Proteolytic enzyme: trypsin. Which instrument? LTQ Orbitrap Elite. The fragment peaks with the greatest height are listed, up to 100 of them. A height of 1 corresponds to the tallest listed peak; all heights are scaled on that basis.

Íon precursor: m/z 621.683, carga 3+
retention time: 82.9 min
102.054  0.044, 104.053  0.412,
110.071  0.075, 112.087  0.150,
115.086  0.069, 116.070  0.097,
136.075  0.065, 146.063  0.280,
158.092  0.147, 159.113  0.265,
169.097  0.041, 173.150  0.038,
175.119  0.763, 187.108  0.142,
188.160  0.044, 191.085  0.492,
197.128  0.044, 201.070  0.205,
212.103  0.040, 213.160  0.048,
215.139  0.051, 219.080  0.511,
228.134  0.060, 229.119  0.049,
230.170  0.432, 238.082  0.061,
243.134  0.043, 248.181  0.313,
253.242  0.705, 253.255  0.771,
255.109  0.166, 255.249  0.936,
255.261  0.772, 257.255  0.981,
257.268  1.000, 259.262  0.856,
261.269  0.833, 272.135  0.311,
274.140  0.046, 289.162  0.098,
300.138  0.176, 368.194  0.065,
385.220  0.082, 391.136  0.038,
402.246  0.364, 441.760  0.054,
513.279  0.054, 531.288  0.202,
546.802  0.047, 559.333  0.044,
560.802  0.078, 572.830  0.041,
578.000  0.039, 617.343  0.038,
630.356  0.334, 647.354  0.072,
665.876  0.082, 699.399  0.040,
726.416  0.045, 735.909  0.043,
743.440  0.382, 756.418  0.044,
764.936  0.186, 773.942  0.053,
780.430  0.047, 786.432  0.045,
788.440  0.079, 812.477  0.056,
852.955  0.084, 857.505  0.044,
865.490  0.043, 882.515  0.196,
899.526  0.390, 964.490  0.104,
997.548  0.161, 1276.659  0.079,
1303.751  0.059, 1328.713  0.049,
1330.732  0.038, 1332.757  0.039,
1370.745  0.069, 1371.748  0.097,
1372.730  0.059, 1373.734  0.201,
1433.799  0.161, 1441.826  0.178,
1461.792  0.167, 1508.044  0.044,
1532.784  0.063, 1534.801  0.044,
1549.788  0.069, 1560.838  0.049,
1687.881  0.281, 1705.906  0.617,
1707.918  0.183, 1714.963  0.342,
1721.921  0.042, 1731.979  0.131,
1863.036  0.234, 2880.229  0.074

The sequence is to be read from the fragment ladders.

Precursor m/z = 621.683, charge = 3+, neutral mass = 1862.027 Da.

y ladder, read from the C-terminal end, beginning with water plus a proton (19.018):
y1 175.119: +156.101 = R
y2 289.162: +114.043 = N
y3 402.246: +113.084 = L/I
y4 531.288: +129.042 = E
y5 630.356: +99.068 = V
y6 743.440: +113.084 = L/I
y ion 1731.979: +988.539 = a stretch that the mass alone does not identify
Mass difference, last y ion to MH+: 131.06 = M

For the b series, read from the N-terminus and start from a proton (1.007):
b2 219.080: +218.073 = possibly A + M(+15.99), or M + S
b ion 964.490: +745.410 = a stretch that the mass alone does not identify
b ion 1332.757: +368.267 = a stretch that the mass alone does not identify
b ion 1461.792: +129.035 = E
Last b ion to whole peptide (MH+, less water): 383.23 = a stretch that the mass alone does not identify

Given the precursor mass, the b ion at 219.080 and the y ion at 1731.979 break bonds that are 87.02 apart: S
Given the precursor mass, the b ion at 964.490 and the y ion at 743.440 break bonds that are 156.11 apart: R

That gives MS<gap 745.410>RLVELNR; these steps do not settle the rest. L = Leu or Ile.

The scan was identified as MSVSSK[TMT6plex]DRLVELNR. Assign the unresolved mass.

745.410 = VSSK[TMT6plex]D (calculated 745.417)
Whole peptide: calculated 1862.025 Da, measured 1862.027.

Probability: 99%
Fragment annotation:
  175.119 y1+
  289.162 y2+
  402.246 y3+
  531.288 y4+
  630.356 y5+
  743.440 y6+
  1731.979 y13+
  578.000 y13+++
  219.080 b2+
  964.490 b7+
  560.802 b8++
  617.343 b9++
  1332.757 b10+
  1461.792 b11+
  158.092 y1-NH3+
  272.135 y2-NH3+
  385.220 y3-NH3+
  513.279 y4-H2O+
  726.416 y6-NH3+
  882.515 y7-NH3+
  441.760 y7-NH3++
  997.548 y8-NH3+
  1441.826 y10-NH3+
  764.936 y11-NH3++
  1714.963 y13-NH3+
  201.070 b2-H2O+
  300.138 b3-H2O+
  191.085 a2+
  1433.799 a11+
  1863.036 precursor+
  274.140 internal SVS
  647.354 internal SSK[TMT6plex]D
  102.054 immonium E
  104.053 immonium M
  112.087 immonium R-NH3
  230.170 tag ion